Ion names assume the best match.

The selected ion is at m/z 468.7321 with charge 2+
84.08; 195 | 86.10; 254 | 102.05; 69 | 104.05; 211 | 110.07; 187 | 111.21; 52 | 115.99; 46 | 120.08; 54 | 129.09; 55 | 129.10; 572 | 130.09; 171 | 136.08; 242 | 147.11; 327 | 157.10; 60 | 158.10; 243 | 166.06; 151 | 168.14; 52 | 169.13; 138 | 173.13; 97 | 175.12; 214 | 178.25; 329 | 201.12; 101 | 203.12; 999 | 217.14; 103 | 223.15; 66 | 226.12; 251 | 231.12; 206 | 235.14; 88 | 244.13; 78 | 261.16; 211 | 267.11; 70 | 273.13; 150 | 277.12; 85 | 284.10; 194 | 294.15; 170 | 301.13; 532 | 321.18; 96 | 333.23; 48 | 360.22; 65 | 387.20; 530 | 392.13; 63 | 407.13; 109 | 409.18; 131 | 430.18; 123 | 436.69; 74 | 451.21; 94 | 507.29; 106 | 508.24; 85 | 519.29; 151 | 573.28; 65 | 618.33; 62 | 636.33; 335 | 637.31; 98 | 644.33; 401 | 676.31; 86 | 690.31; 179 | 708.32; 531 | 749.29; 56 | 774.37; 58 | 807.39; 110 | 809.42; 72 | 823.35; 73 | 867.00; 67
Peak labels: 147.11 [y1], 261.16 [y2], 360.22 [y3], 507.29 [y4], 636.33 [y5], 387.20 [y6++], 301.13 [b2], 430.18 [b3], 676.31 [b5], 129.10 [y1-H2O], 130.09 [y1-NH3], 244.13 [y2-NH3], 618.33 [y5-H2O], 273.13 [a2], 84.08 [imm K-NH3], 102.05 [imm E], 110.07 [imm H], 120.08 [imm F], 136.08 [imm Y]
Best candidate: YHEFVNK (prob. 99%)
Mods: none
Error: -0.5 ppm
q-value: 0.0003
Precursor neutral mass: 935.450 Da
Order not fixed by the main ion series: none

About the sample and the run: Sample conditions: organism: Saccharomyces cerevisiae. The protease here was trypsin. Ions fragmented via HCD.